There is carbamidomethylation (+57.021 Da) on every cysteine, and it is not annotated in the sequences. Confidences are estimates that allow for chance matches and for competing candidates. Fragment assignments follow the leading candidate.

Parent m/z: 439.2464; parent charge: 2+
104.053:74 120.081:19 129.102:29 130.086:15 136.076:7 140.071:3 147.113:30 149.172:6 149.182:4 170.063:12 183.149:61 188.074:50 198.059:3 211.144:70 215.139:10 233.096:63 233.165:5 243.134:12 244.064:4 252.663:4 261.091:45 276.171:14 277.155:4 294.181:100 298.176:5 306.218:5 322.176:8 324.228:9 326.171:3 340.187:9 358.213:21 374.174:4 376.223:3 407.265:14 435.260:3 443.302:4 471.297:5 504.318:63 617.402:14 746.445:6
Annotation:
294.181,y2+
104.053,M immonium
211.144,internal LP
233.096,a2+
504.318,y4+
183.149,internal LP-CO
261.091,b2+
147.113,y1+
129.102,y1-H2O+
358.213,internal PIF
120.081,F immonium
130.086,y1-NH3+
407.265,y3+
276.171,y2-H2O+
617.402,y5+
243.134,internal EL
215.139,internal EL-CO
324.228,internal LPI
340.187,internal ELP
322.176,internal ELP-H2O
746.445,y6+
471.297,internal LPIF
252.663,y4++
374.174,b3+
277.155,y2-NH3+
Sequence: MELPIFK
Chance of being right: 0.99
Competing matches: -
PTMs: none
Formula: C42H68N8O10S
Monoisotopic mass: 876.4779 Da
Precursor mass error: +0.4 ppm
Matched intensity: 85%
Observed mass: 876.478 Da

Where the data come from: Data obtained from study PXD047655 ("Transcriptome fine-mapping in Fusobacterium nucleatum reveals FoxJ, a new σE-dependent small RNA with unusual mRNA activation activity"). Organism(s): Fusobacterium nucleatum subsp. nucleatum ATCC 23726. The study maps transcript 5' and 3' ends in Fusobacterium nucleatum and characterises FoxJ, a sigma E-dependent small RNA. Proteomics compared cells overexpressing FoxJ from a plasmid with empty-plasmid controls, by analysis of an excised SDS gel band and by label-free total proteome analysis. Conditions of this sample: strain: ATCC 23726; material: cells; genome: NZ_CP028109.1. The protease used was trypsin. For these measurements the instrument was Orbitrap Fusion and fragmentation was done by HCD.